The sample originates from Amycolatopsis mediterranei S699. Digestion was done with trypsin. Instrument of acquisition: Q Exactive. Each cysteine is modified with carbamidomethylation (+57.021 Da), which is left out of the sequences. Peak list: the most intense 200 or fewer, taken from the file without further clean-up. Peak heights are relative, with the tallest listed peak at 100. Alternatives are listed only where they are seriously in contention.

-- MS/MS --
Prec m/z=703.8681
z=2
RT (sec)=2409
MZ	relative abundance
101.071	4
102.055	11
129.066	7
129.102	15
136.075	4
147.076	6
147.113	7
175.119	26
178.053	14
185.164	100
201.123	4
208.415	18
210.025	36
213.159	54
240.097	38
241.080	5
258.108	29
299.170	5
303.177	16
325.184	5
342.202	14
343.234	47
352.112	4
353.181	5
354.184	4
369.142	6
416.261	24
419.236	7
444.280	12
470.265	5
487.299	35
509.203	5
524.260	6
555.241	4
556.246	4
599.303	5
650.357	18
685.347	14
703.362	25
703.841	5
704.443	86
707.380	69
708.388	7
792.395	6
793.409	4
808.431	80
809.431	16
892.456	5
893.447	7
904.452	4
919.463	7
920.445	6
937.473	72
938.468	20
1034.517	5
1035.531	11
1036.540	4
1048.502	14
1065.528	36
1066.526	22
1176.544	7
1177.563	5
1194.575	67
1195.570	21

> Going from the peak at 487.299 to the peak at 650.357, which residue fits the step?
The spacing comes out at 163.058. That corresponds to tyrosine (Y), residue mass 163.063.

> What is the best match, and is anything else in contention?
LVEQETGYALQR (prob. 99%)

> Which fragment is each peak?
185.164 is a2+; 808.431 is y7+; 937.473 is y8+; 707.380 is y6+; 1194.575 is y10+; 213.159 is b2+; 240.097 is internal EQ-H2O; 1065.528 is y9+; 487.299 is y4+; 258.108 is internal EQ; 175.119 is y1+; 416.261 is y3+; 1066.526 is y9+ iso1; 1195.570 is y10+ iso1; 650.357 is y5+; 809.431 is y7+ iso1; 303.177 is y2+; 342.202 is b3+; 1048.502 is y9-NH3+; 102.055 is imm. E; 708.388 is y6+ iso1; 919.463 is y8-H2O+; 524.260 is y9-H2O++; 470.265 is b4+; 599.303 is b5+; 101.071 is imm. Q; 136.075 is imm. Y

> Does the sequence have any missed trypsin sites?
It has none.

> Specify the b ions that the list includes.
b2, b3, b4 and b5.

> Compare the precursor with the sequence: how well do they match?
The error is +1.1 ppm, given a calculated m/z of 703.8673.

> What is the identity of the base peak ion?
m/z 185.164 is labelled a2+, which refers to the first 2 residues (LV), charge 1+, minus CO.